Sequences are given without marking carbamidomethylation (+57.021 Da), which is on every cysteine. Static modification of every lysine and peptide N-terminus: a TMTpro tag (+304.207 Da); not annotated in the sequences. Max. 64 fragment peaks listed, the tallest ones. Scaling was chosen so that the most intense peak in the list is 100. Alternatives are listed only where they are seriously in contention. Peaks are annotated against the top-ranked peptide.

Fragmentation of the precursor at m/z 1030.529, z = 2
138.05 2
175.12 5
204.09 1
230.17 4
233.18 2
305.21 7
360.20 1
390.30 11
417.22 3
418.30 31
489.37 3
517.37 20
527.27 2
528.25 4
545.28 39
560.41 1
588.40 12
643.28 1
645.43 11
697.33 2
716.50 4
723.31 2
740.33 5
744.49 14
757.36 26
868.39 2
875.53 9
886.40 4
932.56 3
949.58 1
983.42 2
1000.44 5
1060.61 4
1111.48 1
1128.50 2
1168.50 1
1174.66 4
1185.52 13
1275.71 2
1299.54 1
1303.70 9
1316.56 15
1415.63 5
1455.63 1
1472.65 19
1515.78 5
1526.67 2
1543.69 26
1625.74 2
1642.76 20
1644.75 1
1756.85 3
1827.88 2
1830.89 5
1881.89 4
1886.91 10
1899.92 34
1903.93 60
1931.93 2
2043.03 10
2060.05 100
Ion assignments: y1 = 175.12; y3 = 360.20; y4 = 417.22; y5 = 545.28; y7 = 757.36; y8 = 886.40; y9 = 1000.44; y10 = 1128.50; y11 = 1185.52; y12 = 1316.56; y13 = 1415.63; y14 = 1472.65; y15 = 1543.69; y16 = 1642.76; b1 = 418.30; b2 = 517.37; b3 = 588.40; b4 = 645.43; b5 = 744.49; b6 = 875.53; b7 = 932.56; b8 = 1060.61; b9 = 1174.66; b10 = 1303.70; b12 = 1515.78; y5-NH3 = 528.25; y6-NH3 = 643.28; y7-NH3 = 740.33; y8-H2O = 868.39; y9-NH3 = 983.42; y10-NH3 = 1111.48; y11-NH3 = 1168.50; y12-NH3 = 1299.54; y14-NH3 = 1455.63; y15-NH3 = 1526.67; y16-NH3 = 1625.74; a1 = 390.30; a2 = 489.37; a3 = 560.41; a5 = 716.50; a10 = 1275.71; precursor = 2060.05; cleaved tag = 305.21
Call: LVAGVMGQNEPDQGGQR
Conf.: 99%
Mods: only the fixed ones
Formula: C79[13C]7H143N25[15N]2O29S
Backbone bonds with an ion: 14 of 16
Protein: 3-hydroxyacyl-CoA dehydrogenase type-2 (Hsd17b10, O70351)
Protein positions: 131-147
Measured neutral mass: 2059.043 Da
Order taken from the database: P11-D12, G15-Q16

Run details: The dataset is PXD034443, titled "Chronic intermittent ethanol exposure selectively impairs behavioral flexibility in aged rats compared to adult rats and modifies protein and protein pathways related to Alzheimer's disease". The sample was prepared from Rattus norvegicus. Recorded for this sample: material: hippocampus; time: young adult (8 weeks old at start); tmt mix: ethanol gavage and water gavage rats; fraction: 4. Proteolytic enzyme: trypsin. The measurements were made on Q Exactive HF.